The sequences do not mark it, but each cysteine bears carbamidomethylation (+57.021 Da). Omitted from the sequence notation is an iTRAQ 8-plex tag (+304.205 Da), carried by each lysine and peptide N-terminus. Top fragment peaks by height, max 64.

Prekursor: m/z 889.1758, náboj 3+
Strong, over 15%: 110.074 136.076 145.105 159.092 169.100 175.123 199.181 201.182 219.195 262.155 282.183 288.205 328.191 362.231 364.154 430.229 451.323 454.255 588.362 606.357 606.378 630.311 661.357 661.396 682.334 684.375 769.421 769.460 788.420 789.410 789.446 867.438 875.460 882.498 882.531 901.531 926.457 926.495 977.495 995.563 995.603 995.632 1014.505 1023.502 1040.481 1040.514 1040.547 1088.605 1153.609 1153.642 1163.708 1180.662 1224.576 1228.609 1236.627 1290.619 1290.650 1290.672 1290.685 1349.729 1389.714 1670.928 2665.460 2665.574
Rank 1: TLSYLLPAIVHINHQPFLER (0.99)
Modified residues: only the fixed ones | Precursor mass error: -0.1 ppm | Matched intensity: 32% | Bonds covered: 11 of 19 | Protein: Probable ATP-dependent RNA helicase DDX5 (DDX5, A0ABI7ZW51) | Residues: 160-179 | Residues whose order the peaks leave open: T1-S3, Y4-L5, P7-A8, P16-R20
Assignments:
H immonium 110.074
Y immonium 136.076
int LPA 282.183
b3-H2O+ 588.362
b3+ 606.378
y5+ 661.357
y6+ 789.410
b5+ 882.531
y7+ 926.495
b6+ 995.603
y8-NH3+ 1023.502
y8+ 1040.514
y9+ 1153.609
b8+ 1163.708
y10+ 1290.672
y11+ 1389.714
y14+ 1670.928

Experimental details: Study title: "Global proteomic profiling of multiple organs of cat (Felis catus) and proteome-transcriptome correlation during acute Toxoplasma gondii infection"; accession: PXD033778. Biological source: Felis catus. Sample details: time: 7 days post-infection. For digestion, trypsin was used. Spectra from TripleTOF 5600.